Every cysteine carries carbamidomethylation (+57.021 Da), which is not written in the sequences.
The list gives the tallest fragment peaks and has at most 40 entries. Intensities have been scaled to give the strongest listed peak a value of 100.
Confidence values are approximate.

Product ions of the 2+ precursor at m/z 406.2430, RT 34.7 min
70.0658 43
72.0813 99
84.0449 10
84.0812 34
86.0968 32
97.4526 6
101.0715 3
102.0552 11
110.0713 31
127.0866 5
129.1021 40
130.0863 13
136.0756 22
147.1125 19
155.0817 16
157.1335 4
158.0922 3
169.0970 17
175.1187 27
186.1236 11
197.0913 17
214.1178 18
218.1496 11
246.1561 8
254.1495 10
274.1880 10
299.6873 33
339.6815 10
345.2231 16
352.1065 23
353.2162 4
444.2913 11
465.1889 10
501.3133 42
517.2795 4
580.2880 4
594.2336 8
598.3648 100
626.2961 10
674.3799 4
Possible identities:
1. VNPGVVAR 99%
Mods: none | Mass error: +0.3 ppm | Explained intensity: 58% | Backbone bonds with an ion: 6 of 7 | Neutral mass: 810.471 Da | Termini: one end was not made by the enzyme | Residues whose order the peaks leave open: V1-N2
Assigned peaks: 175.1187 = y1, 246.1561 = y2, 345.2231 = y3, 444.2913 = y4, 501.3133 = y5, 598.3648 = y6, 299.6873 = y6 2+, 214.1178 = b2, 158.0922 = y1-NH3, 197.0913 = b2-NH3, 186.1236 = a2, 127.0866 = int PG-CO, 155.0817 = int PG, 254.1495 = int PGV, 353.2162 = int PGVV, 70.0658 = imm P, 72.0813 = imm V

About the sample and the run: Digestion was done with trypsin. The instrument used was Q Exactive Plus.